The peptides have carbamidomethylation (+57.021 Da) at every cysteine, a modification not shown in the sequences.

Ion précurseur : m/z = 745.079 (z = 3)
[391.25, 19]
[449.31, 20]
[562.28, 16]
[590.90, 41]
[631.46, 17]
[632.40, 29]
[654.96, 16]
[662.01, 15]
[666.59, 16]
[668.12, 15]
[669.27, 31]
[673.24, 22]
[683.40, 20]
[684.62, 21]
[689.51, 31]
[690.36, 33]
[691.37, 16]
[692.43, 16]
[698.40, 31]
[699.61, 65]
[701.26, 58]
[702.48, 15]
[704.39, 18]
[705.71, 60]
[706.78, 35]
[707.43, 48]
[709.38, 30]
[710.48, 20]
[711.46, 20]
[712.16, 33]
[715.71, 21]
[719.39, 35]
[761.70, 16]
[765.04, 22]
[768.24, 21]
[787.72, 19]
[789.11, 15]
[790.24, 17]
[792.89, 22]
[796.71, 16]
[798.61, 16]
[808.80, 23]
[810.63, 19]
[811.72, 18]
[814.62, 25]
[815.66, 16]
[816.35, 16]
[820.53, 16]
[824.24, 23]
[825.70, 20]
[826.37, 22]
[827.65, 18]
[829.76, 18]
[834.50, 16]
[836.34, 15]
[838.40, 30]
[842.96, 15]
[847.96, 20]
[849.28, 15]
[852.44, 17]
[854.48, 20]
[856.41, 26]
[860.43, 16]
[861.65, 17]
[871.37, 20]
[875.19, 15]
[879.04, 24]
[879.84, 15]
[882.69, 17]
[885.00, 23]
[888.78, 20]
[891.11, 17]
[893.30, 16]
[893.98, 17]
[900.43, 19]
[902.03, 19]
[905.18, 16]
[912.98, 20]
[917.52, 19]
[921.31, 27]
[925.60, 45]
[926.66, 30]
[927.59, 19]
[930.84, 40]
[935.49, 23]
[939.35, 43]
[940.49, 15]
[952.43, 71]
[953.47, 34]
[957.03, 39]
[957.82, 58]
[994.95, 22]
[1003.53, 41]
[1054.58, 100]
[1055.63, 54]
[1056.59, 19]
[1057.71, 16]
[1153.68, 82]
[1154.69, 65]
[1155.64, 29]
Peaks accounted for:
449.31 y(4)
562.28 y(5)
709.38 y(6)
838.40 y(7)
952.43 y(8)
654.96 y(11)^2+
704.39 y(12)^2+
882.69 y(15)^2+
939.35 y(16)^2+
1003.53 y(17)^2+
669.27 y(17)^3+
925.60 b(8)
1054.58 b(9)
1153.68 b(10)
698.40 b(12)^2+
957.03 b(16)^2+
705.71 b(18)^3+
926.66 b(8) isotope
953.47 y(8) isotope
1055.63 b(9) isotope
1154.69 b(10) isotope
Candidate sequences:
#1 DLQIIRSVEVKNEFLKSNT: very strong
PTMs: none
Calculated mass: 2232.2114 Da
Explained intensity: 33%
Bonds covered: 14 of 18
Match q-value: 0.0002
Species: Schizosaccharomyces pombe
Residues whose order the peaks leave open: D1-L2, I5-S7, S17-N18

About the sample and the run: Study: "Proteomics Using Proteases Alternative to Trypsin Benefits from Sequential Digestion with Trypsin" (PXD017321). The specimen is from Schizosaccharomyces pombe OY26. The sample: strain: oy26; material: whole cell lysate; extract: in-gel digest with AspN. For digestion, Asp-N was used. The instrument in this experiment was LTQ Orbitrap Elite; ions were fragmented by CID. MS2 resolution: low (0.5 m/z tolerance).